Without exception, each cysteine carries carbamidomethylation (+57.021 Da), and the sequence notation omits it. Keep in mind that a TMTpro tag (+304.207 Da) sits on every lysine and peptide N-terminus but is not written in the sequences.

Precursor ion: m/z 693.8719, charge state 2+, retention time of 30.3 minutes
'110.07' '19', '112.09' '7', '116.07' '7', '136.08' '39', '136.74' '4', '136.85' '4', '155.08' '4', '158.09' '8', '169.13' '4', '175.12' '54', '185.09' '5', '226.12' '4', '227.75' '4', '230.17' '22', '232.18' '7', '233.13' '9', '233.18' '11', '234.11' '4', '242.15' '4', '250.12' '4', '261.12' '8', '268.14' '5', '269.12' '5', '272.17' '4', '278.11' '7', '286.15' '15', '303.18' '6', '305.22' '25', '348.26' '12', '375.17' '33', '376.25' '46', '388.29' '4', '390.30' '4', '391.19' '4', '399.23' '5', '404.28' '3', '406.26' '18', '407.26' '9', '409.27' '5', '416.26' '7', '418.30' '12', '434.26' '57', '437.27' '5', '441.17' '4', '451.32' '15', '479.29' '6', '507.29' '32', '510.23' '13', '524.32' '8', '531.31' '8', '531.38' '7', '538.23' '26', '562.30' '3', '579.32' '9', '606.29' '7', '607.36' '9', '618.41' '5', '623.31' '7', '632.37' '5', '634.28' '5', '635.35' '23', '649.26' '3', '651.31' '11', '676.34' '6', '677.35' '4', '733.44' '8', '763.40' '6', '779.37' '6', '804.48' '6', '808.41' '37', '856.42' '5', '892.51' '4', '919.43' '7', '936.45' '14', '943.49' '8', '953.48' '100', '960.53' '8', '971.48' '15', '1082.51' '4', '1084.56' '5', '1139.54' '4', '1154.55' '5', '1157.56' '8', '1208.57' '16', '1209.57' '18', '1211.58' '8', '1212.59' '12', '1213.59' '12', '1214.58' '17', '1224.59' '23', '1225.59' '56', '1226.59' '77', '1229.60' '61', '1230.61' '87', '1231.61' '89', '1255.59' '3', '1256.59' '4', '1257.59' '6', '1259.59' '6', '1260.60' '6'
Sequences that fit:
  EPYNYLQR (0.99)
Mods: only the fixed ones | Monoisotopic mass: 1385.7264 Da | Precursor error: +2.0 ppm | Backbone bonds with an ion: 6 of 7 | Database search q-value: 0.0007 | Protein match: Prolyl 3-hydroxylase 3 (P3H3, Q8IVL6) | Precursor neutral mass: 1385.729 Da | Order not fixed by the main ion series: Y3-N4
Interpreted peaks:
mz,ion
112.09,imm. R-NH3
136.08,imm. Y
158.09,y1-NH3
175.12,y1
286.15,y2-NH3
303.18,y2
305.22,cleaved tag
375.17,int PYN
391.19,int NYL
399.23,y3-NH3
406.26,a1
416.26,y3
434.26,b1
441.17,int YNY
531.31,b2
538.23,int PYNY
562.30,y4-NH3
579.32,y4
651.31,int PYNYL
676.34,y5-NH3
779.37,int PYNYLQ
808.41,b4
856.42,y6
936.45,y7-NH3
943.49,a5
953.48,y7
971.48,b5
1084.56,b6

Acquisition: Biological source: Homo sapiens. Experimental condition: material: cells. Proteolysis was carried out with trypsin. Fragmentation was done with HCD.